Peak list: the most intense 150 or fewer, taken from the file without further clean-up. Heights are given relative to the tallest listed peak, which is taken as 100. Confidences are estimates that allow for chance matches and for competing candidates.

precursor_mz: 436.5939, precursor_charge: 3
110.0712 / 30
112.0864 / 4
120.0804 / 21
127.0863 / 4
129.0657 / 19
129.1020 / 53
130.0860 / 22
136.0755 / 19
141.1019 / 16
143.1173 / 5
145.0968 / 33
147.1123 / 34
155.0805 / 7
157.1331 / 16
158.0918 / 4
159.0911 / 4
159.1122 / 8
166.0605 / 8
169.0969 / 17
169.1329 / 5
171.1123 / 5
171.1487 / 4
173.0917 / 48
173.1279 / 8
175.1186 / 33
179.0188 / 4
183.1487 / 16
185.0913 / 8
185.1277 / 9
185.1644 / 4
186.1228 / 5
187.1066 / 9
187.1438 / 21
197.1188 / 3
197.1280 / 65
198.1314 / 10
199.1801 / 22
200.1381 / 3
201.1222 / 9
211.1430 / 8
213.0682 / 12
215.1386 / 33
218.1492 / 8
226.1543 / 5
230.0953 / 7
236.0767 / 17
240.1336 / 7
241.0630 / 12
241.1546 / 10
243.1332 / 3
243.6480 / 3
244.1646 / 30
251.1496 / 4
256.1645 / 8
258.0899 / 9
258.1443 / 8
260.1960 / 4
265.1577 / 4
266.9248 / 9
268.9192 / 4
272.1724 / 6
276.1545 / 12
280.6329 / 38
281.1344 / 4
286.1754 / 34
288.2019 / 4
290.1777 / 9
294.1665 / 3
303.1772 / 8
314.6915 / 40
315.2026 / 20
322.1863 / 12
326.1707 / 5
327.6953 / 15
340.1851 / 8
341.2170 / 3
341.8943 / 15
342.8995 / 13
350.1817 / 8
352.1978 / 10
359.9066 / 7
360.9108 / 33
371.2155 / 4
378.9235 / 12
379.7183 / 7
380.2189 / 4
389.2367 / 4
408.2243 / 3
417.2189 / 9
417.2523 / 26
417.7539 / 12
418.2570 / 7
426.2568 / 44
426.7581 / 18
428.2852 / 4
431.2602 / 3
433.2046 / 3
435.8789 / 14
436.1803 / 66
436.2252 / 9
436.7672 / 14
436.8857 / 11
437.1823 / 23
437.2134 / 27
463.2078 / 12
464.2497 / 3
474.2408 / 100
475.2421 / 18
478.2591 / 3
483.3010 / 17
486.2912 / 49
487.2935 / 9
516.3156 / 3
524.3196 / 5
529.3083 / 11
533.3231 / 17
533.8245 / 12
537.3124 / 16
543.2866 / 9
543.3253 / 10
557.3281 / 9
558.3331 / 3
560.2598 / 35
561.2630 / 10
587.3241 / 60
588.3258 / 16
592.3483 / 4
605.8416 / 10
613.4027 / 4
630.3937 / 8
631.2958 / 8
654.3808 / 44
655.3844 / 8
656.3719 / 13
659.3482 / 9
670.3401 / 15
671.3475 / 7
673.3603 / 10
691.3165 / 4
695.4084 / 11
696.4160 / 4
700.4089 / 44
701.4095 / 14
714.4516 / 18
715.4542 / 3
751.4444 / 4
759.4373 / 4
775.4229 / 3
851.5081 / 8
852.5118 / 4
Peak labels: 110.0712 [Imm-H] | 129.1020 [y1-H2O] | 130.0860 [y1-NH3] | 147.1123 [y1] | 200.1381 [y2-H2O] | 201.1222 [y2-NH3] | 215.1386 [a2] | 218.1492 [y2] | 243.1332 [b2] | 315.2026 [y3] | 326.1707 [b3-H2O] | 417.2523 [y7-H2O^2+] | 417.7539 [y7-H2O^2+ iso1] | 418.2570 [y7-H2O^2+ iso2] | 426.2568 [y7^2+] | 426.7581 [y7^2+ iso1] | 428.2852 [y4] | 524.3196 [y9-H2O^2+] | 533.3231 [y9^2+] | 533.8245 [y9^2+ iso1] | 613.4027 [y5] | 714.4516 [y6] | 715.4542 [y6 iso1] | 851.5081 [y7] | 852.5118 [y7 iso1]
ID: EITIHTK[Carbamidomethyl]LPAK
P(correct): 0.75
Alternatives: nothing close
Precursor neutral mass: 1306.760 Da

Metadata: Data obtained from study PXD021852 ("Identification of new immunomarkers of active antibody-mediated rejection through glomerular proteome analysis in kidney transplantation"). The sample material stems from Homo sapiens. Glomeruli were laser-microdissected from formalin-fixed kidney allograft biopsies to characterise the glomerular proteome of active and chronic active antibody-mediated rejection compared with stable graft controls. Each biopsy was analysed in duplicate by label-free proteomics. Sample details: material: laser-microdissected glomeruli from FFPE kidney allograft biopsy. The protease used was trypsin. MS/MS acquired on Orbitrap Fusion Lumos.